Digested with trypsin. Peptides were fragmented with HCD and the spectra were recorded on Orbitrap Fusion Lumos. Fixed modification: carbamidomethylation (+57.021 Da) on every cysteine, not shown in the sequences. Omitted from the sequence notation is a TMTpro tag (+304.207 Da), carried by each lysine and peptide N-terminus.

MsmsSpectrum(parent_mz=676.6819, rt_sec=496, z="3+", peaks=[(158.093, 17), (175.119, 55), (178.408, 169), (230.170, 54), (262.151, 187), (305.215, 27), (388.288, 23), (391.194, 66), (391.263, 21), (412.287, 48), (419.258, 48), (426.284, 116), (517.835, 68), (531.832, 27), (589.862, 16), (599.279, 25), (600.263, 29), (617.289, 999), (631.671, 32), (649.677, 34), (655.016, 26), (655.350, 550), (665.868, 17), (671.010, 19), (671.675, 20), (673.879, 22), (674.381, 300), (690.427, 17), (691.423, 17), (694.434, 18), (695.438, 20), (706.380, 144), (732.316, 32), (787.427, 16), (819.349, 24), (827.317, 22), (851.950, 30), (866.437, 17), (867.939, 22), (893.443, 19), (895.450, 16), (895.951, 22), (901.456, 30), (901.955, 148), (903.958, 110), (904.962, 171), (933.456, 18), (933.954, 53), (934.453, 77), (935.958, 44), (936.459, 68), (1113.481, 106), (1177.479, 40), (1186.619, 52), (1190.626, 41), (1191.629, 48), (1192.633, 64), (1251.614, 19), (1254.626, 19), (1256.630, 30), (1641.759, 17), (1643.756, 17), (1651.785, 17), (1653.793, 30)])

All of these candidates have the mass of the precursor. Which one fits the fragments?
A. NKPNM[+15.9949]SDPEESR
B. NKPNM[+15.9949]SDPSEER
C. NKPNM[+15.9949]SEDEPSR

Option A, NKPNM[+15.9949]SDPEESR. Matched fragment ions of the b and y series: 11 for A, 9 for B and 8 for C.

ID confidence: 0.99
Annotated peaks:
| m/z | ion |
|---|---|
| 175.119 | y1 |
| 262.151 | y2 |
| 391.194 | y3 |
| 617.289 | y5 |
| 732.316 | y6 |
| 819.349 | y7 |
| 1177.479 | y10 |
| 419.258 | b1 |
| 426.284 | b2²⁺ |
| 531.832 | b4²⁺ |
| 706.380 | b7²⁺ |
| 158.093 | y1-NH3 |
| 599.279 | y5-H2O |
| 600.263 | y5-NH3 |
| 1113.481 | y10-CH4SO |
| 391.263 | a1 |
| 655.350 | precursor-CH4SO³⁺ |
| 671.010 | precursor-NH3³⁺ |
| 305.215 | whole tag |